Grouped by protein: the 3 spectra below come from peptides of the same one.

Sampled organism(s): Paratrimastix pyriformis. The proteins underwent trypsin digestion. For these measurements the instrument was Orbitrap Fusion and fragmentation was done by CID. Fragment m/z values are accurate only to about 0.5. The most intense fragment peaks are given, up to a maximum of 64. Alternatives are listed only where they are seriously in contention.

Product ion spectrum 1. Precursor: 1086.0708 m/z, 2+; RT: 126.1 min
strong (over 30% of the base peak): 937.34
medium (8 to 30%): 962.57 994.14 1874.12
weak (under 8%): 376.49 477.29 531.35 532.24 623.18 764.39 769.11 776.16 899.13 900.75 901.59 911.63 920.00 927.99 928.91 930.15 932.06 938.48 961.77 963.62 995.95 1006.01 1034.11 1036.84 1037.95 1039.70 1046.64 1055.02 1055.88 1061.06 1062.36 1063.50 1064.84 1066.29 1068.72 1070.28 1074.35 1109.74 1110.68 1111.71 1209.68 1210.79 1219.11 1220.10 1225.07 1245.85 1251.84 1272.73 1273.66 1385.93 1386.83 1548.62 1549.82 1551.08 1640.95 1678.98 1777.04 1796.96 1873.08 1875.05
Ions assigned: 376.49: y1 +K[TMT6plex], 477.29: y2 +T, 962.57: y7, 1109.74: y8 +F, 1272.73: y9 +Y, 1873.08: y15, 937.34: y15(2+), 1209.68: b11, 531.35: y3-NH3, 927.99: y15-H2O(2+), 963.62: y7 M+1, 1210.79: b11 M+1, 1273.66: y9 M+1
Rank 1: NAIPGGIYLYFGENNATK[TMT6plex] (near certain)

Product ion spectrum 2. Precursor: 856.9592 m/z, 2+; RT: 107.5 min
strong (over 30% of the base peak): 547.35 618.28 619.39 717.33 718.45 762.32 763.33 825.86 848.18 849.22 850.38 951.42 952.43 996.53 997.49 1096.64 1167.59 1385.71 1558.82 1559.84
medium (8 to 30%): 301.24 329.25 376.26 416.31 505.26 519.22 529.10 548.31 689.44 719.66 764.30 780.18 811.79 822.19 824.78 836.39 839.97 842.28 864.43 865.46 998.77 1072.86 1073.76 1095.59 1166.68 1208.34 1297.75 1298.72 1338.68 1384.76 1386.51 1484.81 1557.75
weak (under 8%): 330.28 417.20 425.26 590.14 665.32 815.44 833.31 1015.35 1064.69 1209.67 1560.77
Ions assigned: 376.26: y1 +K[TMT6plex], 505.26: y2 +E, 665.32: y3 +C[Carbamidomethyl], 762.32: y4 +P, 849.22: y5 +S, 425.26: y5(2+), 996.53: y6 +F, 1095.59: y7 +V, 1166.68: y8 +A, 1297.75: y9 +M, 1384.76: y10 +S, 329.25: b1 +[TMT6plex]-V, 416.31: b2 +S, 547.35: b3 +M, 618.28: b4 +A, 717.33: b5 +V, 864.43: b6 +F, 951.42: b7 +S, 529.10: b3-H2O, 301.24: a1, 519.22: a3, 590.14: a4, 689.44: a5, 848.18: prec-H2O(2+), 417.20: b2 M+1, 548.31: b3 M+1, 619.39: b4 M+1, 718.45: b5 M+1, 763.33: y4 M+1, 850.38: y5 M+1
Rank 1: [TMT6plex]-VSMAVFSPC[Carbamidomethyl]EK[TMT6plex] (near certain)

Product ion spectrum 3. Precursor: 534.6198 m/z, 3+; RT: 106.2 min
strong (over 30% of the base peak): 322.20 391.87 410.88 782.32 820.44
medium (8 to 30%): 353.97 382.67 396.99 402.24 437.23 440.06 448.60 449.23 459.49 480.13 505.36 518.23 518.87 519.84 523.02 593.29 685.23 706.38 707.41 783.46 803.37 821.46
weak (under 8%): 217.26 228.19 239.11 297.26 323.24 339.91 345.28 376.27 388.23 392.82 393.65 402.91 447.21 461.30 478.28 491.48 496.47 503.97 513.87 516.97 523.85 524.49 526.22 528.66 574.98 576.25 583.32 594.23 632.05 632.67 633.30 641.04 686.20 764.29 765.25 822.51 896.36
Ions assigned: 322.20: y2 +FR, 437.23: y3 +D, 685.23: y5 +FT, 782.32: y6 +P, 391.87: y6(2+), 896.36: y7 +N, 448.60: y7(2+), 505.36: y8(2+) +L, 239.11: b2 +TH, 480.13: b4 +QI, 593.29: b5 +I, 706.38: b6 +L, 353.97: b6(2+), 820.44: b7 +N, 410.88: b7(2+), 459.49: b8(2+) +P, 583.32: b10(2+) +FT, 764.29: y6-H2O, 382.67: y6-H2O(2+), 576.25: b5-NH3, 803.37: b7-NH3, 594.23: b5 M+1, 686.20: y5 M+1, 765.25: y6-H2O M+1, 783.46: y6 M+1, 821.46: b7 M+1
Rank 1: THQIILNPFTDFR (near certain)

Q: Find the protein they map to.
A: Eukaryotic translation initiation factor 3 subunit B (PAPYR_5684, A0ABQ8UJ95).

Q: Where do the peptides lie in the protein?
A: NAIPGGIYLYFGENNATK (63-80), THQIILNPFTDFR (108-120), VSMAVFSPCEK (225-235).

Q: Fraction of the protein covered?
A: 42 of 745 residues; coverage 6%.